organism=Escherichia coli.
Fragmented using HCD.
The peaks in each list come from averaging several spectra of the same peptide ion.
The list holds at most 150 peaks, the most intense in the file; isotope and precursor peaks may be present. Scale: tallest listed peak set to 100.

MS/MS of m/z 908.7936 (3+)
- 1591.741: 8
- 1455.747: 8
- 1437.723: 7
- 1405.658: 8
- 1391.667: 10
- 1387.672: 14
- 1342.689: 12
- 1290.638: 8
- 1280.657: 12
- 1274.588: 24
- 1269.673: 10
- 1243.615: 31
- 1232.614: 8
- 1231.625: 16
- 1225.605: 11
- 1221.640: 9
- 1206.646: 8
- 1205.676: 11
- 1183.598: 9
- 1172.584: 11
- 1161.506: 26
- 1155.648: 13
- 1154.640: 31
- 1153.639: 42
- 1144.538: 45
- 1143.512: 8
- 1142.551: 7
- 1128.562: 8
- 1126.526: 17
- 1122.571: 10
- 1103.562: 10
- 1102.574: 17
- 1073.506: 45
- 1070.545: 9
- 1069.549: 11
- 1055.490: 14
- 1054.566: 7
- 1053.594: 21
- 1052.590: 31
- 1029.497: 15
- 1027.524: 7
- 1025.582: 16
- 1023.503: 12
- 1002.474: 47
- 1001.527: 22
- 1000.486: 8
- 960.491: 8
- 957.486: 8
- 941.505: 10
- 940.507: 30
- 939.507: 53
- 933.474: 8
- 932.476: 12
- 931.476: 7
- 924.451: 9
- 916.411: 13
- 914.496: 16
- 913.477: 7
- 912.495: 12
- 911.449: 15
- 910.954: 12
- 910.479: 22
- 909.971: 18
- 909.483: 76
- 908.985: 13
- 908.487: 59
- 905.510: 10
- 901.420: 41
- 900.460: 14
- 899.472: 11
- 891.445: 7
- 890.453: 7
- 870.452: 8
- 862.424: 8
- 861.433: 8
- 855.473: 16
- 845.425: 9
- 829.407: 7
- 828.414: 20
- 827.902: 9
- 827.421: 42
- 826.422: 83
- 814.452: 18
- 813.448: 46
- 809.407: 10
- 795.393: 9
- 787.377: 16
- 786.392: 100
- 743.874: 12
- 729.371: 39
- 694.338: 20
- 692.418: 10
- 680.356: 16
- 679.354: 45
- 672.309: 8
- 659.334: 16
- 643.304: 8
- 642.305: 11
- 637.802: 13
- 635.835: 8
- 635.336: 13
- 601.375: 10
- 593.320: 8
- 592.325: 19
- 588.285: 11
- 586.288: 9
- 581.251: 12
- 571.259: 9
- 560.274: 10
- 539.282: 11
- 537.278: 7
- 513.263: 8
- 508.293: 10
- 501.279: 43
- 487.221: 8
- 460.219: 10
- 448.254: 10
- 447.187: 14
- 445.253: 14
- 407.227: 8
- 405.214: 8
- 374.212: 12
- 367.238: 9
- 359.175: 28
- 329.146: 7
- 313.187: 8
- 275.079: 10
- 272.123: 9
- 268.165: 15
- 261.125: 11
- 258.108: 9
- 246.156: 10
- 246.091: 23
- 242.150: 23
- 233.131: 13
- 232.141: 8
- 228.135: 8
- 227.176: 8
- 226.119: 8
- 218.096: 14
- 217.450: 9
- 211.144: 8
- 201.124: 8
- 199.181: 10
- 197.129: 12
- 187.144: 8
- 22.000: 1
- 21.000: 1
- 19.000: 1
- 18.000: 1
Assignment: AAEQLEKEGINC[+57.0215]N[+0.9840]LTLLFSFAQAR [0.85] or AAEQLEKEGIN[+0.9840]C[+57.0215]NLTLLFSFAQAR [0.15]
Positional isomers that this scan does not fully resolve.
Mods: carbamidomethylation on C12 and deamidation on N13 | Matched intensity: 32% | Bond coverage: 17 of 23 | Order taken from the database: Q4-L5, K7-E8, G9-I10, N13-L14, A23-R24
Fragment assignments (top candidate):
246.156: y2
374.212: y3
445.253: y4
592.325: y5
679.354: y6
826.422: y7
939.507: y8
1052.590: y9
1153.639: y10
828.414: y14++
913.477: y16++
861.433: y22+++
272.123: b3
513.263: b5
642.305: b6
899.472: b8
1069.549: b10
1183.598: b11
672.309: b12++
786.392: b14++
1023.503: b18++
809.407: y7-NH3
827.902: b15-H2O++
1231.625: b22-NH3++
329.146: int AEQ
593.320: y5 isotope
643.304: b6 isotope
680.356: y6 isotope
827.421: y7 isotope
940.507: y8 isotope
941.505: y8 2nd isotope
1053.594: y9 isotope
1070.545: b10 isotope
1154.640: y10 isotope
1155.648: y10 2nd isotope